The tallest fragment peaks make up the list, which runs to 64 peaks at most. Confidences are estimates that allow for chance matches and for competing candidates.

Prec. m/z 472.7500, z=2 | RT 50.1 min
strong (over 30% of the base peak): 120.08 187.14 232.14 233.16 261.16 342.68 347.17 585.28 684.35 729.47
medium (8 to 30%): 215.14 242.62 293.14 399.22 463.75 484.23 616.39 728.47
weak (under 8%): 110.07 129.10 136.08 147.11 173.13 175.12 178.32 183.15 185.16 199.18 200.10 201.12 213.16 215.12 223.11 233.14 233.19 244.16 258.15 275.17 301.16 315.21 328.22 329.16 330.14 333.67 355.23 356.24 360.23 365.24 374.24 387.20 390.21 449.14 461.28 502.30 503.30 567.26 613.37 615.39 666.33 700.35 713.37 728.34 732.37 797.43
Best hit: FIVTHDGR (confidence 0.99)
PTMs: none | Chemical formula: C42H65N13O12 | Calculated monoisotopic mass: 943.4876 Da | Precursor error: -2.2 ppm | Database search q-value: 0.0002 | Residues the ladder does not order: none
Peak labels: 175.12 [y1], 232.14 [y2], 347.17 [y3], 484.23 [y4], 242.62 [y4^2], 585.28 [y5], 293.14 [y5^2], 684.35 [y6], 342.68 [y6^2], 797.43 [y7], 399.22 [y7^2], 261.16 [b2], 360.23 [b3], 461.28 [b4], 713.37 [b6], 215.12 [y2-NH3], 329.16 [y3-H2O], 330.14 [y3-NH3], 567.26 [y5-H2O], 666.33 [y6-H2O], 333.67 [y6-H2O^2], 390.21 [y7-H2O^2], 233.16 [a2], 463.75 [precursor-H2O^2], 173.13 [internal VT-CO], 185.16 [internal IV-CO], 201.12 [internal VT], 213.16 [internal IV], 110.07 [H immonium], 120.08 [F immonium]

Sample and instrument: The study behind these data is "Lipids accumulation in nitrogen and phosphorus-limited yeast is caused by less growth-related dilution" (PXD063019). The study's record names Yarrowia lipolytica and Rhodotorula toruloides. Recorded for this sample: strain: IFO0880; material: cells; method: label-free data-dependent acquisition, Orbitrap Fusion Lumos. Protease for the digest: trypsin. Fragmented by HCD.